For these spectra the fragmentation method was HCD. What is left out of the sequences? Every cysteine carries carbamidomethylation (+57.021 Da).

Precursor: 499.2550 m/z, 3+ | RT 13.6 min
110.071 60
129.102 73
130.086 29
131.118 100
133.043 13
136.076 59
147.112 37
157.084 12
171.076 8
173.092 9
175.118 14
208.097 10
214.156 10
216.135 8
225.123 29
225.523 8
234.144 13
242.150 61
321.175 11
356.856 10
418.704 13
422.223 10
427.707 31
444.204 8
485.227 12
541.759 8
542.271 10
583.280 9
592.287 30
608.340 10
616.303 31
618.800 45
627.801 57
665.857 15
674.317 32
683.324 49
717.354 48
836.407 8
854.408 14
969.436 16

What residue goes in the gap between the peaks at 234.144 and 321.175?
With a residue mass of 87.032, serine (S) matches the gap of 87.031.

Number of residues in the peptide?
14 residues long.

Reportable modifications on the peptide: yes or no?
No modification to report.

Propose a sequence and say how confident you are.
LQATLDHTGHTSSK
How sure: confident, 99%

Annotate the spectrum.
147.112	y1
234.144	y2
321.175	y3
422.223	y4
616.303	y6
717.354	y7
854.408	y8
427.707	y8 2+
969.436	y9
541.759	y10 2+
592.287	y11 2+
627.801	y12 2+
242.150	b2
129.102	y1-H2O
130.086	y1-NH3
216.135	y2-H2O
836.407	y8-H2O
418.704	y8-H2O 2+
583.280	y11-H2O 2+
618.800	y12-H2O 2+
683.324	y13-NH3 2+
225.123	b2-NH3
214.156	a2
173.092	AT internal
110.071	imm H

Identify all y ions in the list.
y1, y2, y3, y4, y6, y7, y8, y9, y10, y11 and y12.

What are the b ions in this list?
b2.

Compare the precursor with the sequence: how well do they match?
The m/z should be 499.2548 in theory, so the error is +0.3 ppm.

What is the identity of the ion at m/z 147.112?
The signal at m/z 147.112 corresponds to y1, namely the last residue (K), charge 1+.